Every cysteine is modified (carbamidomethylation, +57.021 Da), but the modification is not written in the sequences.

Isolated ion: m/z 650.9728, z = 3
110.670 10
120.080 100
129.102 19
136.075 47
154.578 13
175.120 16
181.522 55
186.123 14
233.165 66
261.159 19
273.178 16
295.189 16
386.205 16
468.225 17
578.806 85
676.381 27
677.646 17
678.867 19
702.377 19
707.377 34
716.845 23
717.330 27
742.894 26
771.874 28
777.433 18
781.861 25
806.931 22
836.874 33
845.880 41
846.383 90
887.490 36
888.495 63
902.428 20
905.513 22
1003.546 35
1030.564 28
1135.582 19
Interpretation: FLEECHDDKTGPFSLR (prob. 99%)
Mods: only the fixed ones | Molecular formula: C85H127N23O28S | Error: +1.2 ppm | Cleavages seen: 8 of 15 | Neutral mass: 1949.897 Da | Residues the ladder does not order: C5-H6, G11-L15
Fragment ions: F immonium = 120.080 | a2 = 233.165 | y8-NH3 = 888.495 | y14++ = 845.880 | y14-H2O++ = 836.874 | y6 = 676.381 | y12++ = 716.845 | y8 = 905.513 | y15++ = 902.428 | y10 = 1135.582 | b2 = 261.159 | y7 = 777.433 | y1 = 175.120

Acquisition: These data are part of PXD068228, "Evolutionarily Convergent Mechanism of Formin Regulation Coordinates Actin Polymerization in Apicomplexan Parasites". Source organism: Toxoplasma gondii ME49. The sample: strain: ME49; extract: in-gel tryptic digest. Digestion of the proteins employed trypsin. Note that the instrument was Orbitrap Eclipse.